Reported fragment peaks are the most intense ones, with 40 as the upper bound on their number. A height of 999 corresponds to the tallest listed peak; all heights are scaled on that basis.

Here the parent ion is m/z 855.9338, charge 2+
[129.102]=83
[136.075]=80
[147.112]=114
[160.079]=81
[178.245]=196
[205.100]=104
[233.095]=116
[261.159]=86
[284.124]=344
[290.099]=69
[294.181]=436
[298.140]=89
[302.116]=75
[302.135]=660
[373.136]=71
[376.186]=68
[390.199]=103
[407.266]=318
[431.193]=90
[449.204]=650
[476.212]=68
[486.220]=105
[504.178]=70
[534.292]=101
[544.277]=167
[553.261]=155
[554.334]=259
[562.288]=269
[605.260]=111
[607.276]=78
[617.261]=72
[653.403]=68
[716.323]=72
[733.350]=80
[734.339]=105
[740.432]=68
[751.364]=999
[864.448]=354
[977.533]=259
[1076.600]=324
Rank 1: MTSDSIVIIPTYNEK (confidence 0.99)
PTMs: none
Mass error: -0.9 ppm
Share of listed intensity explained: 45%
Backbone bonds with an ion: 8 of 14
Neutral mass: 1709.853 Da
Ions assigned: y1-H2O = 129.102; Y immonium = 136.075; y1 = 147.112; a2 = 205.100; b2 = 233.095; SDS internal = 290.099; b3-H2O = 302.116; y3 = 390.199; PTYN internal = 476.212; b5-H2O = 504.178; y4 = 553.261; PTYNE internal = 605.260; b6-H2O = 617.261; b7-H2O = 716.323; y6-H2O = 733.350; b7 = 734.339; y6 = 751.364; y7 = 864.448; y8 = 977.533; y9 = 1076.600

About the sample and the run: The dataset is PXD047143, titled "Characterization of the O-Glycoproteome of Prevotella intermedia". The sample analysed here came from Prevotella intermedia ATCC 25611 = DSM 20706. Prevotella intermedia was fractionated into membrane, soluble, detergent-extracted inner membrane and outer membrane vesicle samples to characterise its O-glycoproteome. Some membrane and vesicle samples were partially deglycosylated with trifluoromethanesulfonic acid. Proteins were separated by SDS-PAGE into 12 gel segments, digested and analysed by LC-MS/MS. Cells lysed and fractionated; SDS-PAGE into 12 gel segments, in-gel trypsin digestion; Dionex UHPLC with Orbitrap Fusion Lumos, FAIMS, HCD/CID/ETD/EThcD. Experimental condition: strain: ATCC 25611. Protease for the digest: trypsin. Run on Orbitrap Fusion Lumos.